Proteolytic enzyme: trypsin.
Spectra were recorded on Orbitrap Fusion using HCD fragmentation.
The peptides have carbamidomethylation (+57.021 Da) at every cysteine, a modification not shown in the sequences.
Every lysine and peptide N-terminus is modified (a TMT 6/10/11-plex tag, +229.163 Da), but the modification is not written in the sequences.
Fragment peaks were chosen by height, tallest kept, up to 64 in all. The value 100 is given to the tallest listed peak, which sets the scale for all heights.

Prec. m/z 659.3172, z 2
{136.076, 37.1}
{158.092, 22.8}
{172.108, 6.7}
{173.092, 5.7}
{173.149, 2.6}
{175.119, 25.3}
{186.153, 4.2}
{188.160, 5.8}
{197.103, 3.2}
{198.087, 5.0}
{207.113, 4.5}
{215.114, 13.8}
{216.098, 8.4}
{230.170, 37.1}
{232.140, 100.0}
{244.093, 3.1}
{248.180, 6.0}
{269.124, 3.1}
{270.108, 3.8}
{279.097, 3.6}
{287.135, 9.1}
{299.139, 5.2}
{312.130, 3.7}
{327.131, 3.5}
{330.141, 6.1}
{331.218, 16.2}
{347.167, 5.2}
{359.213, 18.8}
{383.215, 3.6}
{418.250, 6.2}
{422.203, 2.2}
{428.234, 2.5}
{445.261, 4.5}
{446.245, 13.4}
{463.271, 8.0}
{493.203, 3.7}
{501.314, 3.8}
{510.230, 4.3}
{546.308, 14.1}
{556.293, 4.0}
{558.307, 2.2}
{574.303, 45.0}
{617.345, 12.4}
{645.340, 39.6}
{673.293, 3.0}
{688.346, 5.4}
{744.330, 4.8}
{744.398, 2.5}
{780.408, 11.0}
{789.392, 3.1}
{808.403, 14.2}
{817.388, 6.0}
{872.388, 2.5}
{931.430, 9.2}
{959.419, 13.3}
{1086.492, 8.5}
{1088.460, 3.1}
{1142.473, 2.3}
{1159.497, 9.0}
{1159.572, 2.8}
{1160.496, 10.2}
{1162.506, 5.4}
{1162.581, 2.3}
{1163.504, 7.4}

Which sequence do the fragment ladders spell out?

Precursor at m/z 659.3172 and 2+, hence neutral mass 1316.620 Da.

y ladder (C-terminus first), start = water + proton (19.018):
y1 175.119: +156.101 = R
y2 232.140: +57.021 = G
y3 347.167: +115.027 = D
y4 510.230: +163.063 = Y
y5 673.293: +163.063 = Y
y6 744.330: +71.037 = A
y7 872.388: +128.058 = Q
y8 959.419: +87.031 = S
Gap between the last y ion and the whole peptide (MH+): 358.21 = E with the terminal +229.16

Beginning at a proton (1.007), read the b ions from the N-terminus:
b1 359.213: +358.206 = E with the terminal +229.16
b2 446.245: +87.032 = S
b3 574.303: +128.058 = Q
b4 645.340: +71.037 = A
b5 808.403: +163.063 = Y
b7 1086.492: +278.089 = a gap (could be D + Y, or F + M, or M + M(+15.99), in either order)
Final b -> MH+ less water: 213.12 = a gap (could be G + R, or N + V, in either order)

Assigned peptide ESQAYYDGR, theoretical mass 1316.620 Da.

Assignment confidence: 99%
Annotation:
136.076	immonium Y
158.092	y1-NH3
175.119	y1
198.087	internal SQ-H2O
215.114	y2-NH3
216.098	internal SQ
230.170	whole tag
232.140	y2
269.124	internal SQA-H2O
279.097	internal YD
287.135	internal SQA
299.139	internal YY-CO
327.131	internal YY
330.141	y3-NH3
331.218	a1
347.167	y3
359.213	b1
418.250	a2
428.234	b2-H2O
446.245	b2
493.203	y4-NH3
510.230	y4
546.308	a3
556.293	b3-H2O
574.303	b3
617.345	a4
645.340	b4
673.293	y5
744.330	y6
780.408	a5
808.403	b5
872.388	y7
959.419	y8
1086.492	b7